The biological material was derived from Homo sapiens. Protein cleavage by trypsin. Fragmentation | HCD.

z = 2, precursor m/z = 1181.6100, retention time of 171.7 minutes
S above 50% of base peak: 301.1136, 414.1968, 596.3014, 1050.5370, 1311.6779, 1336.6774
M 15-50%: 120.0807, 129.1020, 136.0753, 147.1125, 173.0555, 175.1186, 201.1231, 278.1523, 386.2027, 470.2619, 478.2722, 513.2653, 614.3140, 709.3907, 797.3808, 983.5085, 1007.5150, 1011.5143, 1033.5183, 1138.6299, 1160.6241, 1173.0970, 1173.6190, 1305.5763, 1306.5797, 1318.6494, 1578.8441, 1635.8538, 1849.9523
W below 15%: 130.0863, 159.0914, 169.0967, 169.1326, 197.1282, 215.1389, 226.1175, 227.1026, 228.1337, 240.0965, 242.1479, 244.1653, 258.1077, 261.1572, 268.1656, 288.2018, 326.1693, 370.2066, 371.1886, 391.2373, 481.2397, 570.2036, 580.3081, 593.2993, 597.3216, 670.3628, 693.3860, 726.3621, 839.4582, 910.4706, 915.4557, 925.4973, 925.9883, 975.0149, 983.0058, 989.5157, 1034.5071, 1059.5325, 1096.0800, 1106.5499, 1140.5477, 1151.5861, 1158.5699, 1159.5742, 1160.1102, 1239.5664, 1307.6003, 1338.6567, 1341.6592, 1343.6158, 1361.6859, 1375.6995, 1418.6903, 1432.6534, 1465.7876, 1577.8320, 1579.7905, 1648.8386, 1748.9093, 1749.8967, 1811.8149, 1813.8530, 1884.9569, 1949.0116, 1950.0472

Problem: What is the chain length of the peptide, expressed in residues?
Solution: The peptide is 21 residues long.

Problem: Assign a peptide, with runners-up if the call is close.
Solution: (carb)-EQIVTIGNKPVETIGFDSIMK - 99%

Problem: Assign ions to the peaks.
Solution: {"120.08": "Imm-F", "129.10": "y1-H2O", "130.09": "y1-NH3", "147.11": "y1", "169.13": "internal PV-CO", "173.06": "b1", "197.13": "internal PV", "201.12": "internal VT", "215.14": "internal TI", "242.15": "internal QI", "278.15": "y2", "301.11": "b2", "326.17": "internal PVE", "386.20": "a3", "391.24": "y3", "414.20": "b3", "478.27": "y4", "513.27": "b4", "593.30": "y5", "596.30": "b5-H2O", "597.32": "internal PVETIG", "614.31": "b5", "709.39": "b6-H2O", "797.38": "y7", "910.47": "y8", "925.50": "y17²⁺", "975.01": "y18²⁺", "1011.51": "y9", "1140.55": "y10", "1173.10": "prec-NH3²⁺", "1318.65": "y12-H2O", "1336.68": "y12", "1578.84": "y14", "1635.85": "y15", "1748.91": "y16", "1849.95": "y17", "1884.96": "b17", "1949.01": "y18"}

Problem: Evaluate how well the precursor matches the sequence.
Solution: The deviation from the calculated m/z of 1181.6198 is -8.3 ppm.

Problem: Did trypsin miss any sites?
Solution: No.

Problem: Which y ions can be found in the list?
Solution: y1, y2, y3, y4, y5, y7, y8, y9, y10, y12, y14, y15, y16, y17 and y18.